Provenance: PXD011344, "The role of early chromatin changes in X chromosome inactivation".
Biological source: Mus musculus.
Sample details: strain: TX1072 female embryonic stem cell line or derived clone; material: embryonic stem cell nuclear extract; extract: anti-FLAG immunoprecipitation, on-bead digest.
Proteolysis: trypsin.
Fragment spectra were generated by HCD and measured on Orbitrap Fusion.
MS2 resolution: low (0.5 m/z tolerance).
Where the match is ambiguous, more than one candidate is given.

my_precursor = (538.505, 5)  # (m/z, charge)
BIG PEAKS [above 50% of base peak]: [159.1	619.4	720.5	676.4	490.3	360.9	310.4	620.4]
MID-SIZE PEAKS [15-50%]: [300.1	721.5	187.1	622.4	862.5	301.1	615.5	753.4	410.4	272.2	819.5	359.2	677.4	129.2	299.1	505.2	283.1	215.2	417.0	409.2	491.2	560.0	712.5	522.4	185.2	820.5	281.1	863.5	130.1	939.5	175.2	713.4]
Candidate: ELKELVKELSSSVQGELVTPLHPR (prob. 90%)
Modifications: none
Chemical formula: C119H202N32O38
Monoisotopic mass: 2687.4858 Da
Cleavages seen: 9 of 23
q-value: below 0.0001
Neutral mass: 2687.489 Da
Residues the ladder does not order: E1-V6, K7-Q14, G15-L17
Fragment ions: y1+ 175.2 | a2+ 215.2 | y2+ 272.2 | y5++ 310.4 | y6++ 360.9 | y3+ 409.2 | y7++ 410.4 | y4-NH3+ 505.2 | y4+ 522.4 | y10++ 560.0 | y5+ 619.4 | y5+ isotope 620.4 | b6+ 712.5 | y6+ 720.5 | y6+ isotope 721.5 | y7+ 819.5 | y7+ isotope 820.5